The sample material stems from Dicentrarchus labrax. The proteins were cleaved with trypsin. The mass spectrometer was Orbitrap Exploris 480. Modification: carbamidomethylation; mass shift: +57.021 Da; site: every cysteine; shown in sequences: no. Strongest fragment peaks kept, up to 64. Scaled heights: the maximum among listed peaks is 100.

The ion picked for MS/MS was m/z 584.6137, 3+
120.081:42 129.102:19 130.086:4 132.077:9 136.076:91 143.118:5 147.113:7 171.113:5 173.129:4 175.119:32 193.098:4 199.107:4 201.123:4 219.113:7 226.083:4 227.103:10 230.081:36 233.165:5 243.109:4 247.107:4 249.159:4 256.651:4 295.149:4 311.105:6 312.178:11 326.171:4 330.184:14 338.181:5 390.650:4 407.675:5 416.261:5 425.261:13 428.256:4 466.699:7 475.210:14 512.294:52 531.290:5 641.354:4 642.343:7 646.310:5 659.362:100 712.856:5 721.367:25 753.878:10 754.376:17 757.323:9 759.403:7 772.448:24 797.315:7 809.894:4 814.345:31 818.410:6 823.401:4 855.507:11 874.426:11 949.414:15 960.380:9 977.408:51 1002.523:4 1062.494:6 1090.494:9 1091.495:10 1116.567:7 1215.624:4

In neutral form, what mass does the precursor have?
1750.819 Da, from (m/z − 1.00728) × 3.

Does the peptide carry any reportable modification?
Yes, the peptide carries oxidation on M2.

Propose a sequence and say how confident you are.
1. YM(ox)PEVNKDLDDLQR (0.99)

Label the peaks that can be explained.
136.076 -> immonium Y; 175.119 -> y1; 247.107 -> b2-CH4SO; 311.105 -> b2; 326.171 -> int PEV; 416.261 -> y3; 531.290 -> y4; 646.310 -> y5; 712.856 -> y12-NH3++; 721.367 -> y12++; 759.403 -> y6; 874.426 -> y7; 1002.523 -> y8; 1116.567 -> y9; 1215.624 -> y10

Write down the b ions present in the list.
b2.

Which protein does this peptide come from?
Fibrinogen gamma chain (A0A8C4IIX8), residues 55 to 68 (other genes whose proteins hold it: 1).